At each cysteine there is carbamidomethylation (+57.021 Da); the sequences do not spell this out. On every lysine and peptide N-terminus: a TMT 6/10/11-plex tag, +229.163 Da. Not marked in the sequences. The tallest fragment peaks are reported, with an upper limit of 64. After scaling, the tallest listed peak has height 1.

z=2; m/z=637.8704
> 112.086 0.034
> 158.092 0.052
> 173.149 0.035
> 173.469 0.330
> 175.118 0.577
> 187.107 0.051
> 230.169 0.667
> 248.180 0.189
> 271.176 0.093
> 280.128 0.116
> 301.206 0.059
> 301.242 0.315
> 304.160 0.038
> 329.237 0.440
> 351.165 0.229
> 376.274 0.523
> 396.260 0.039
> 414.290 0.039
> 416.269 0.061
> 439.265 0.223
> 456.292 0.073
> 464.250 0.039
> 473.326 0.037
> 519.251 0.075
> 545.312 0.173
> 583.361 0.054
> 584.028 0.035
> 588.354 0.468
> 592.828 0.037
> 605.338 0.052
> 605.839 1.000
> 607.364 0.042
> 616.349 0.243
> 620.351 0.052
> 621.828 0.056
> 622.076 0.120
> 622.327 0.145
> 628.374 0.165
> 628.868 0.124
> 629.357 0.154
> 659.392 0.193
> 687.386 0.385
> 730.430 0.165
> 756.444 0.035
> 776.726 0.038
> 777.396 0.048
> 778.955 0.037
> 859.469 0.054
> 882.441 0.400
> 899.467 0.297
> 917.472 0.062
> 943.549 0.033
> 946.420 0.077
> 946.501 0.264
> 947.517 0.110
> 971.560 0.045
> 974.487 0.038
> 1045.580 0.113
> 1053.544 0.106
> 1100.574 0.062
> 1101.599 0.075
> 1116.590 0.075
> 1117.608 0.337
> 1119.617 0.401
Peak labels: 376.274: y1, 588.354: y3, 659.392: y4, 730.430: y5, 859.469: y6, 946.501: y7, 329.237: b1, 416.269: b2, 545.312: b3, 616.349: b4, 687.386: b5, 899.467: b7, 301.242: a1, 628.868: prec-H2O 2+, 629.357: prec-NH3 2+, 230.169: tag ion
Suggested sequence: VSEAAPDK
Assignment confidence: confident
PTMs: only the fixed ones; Molecular formula: C50[13C]8H97N11[15N]2O18; Precursor error: -1.7 ppm; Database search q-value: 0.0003; From protein: U3 small nucleolar RNA-associated protein 22 (CTHT_0016900, G0S2E0); Location: 459-466

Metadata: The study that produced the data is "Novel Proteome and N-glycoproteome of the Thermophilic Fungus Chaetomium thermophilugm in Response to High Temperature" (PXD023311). In terms of species, the sample is from Thermochaetoides thermophila. Recorded for this sample: strain: CGMCC 3.17990; material: mycelium; medium: CCM medium; time: 3 days growth; temperature: 30, 50 and 55 °C mixed in one TMT set; fraction: 7. The proteins had been digested by trypsin. Spectra from Q Exactive Plus, fragmentation method HCD.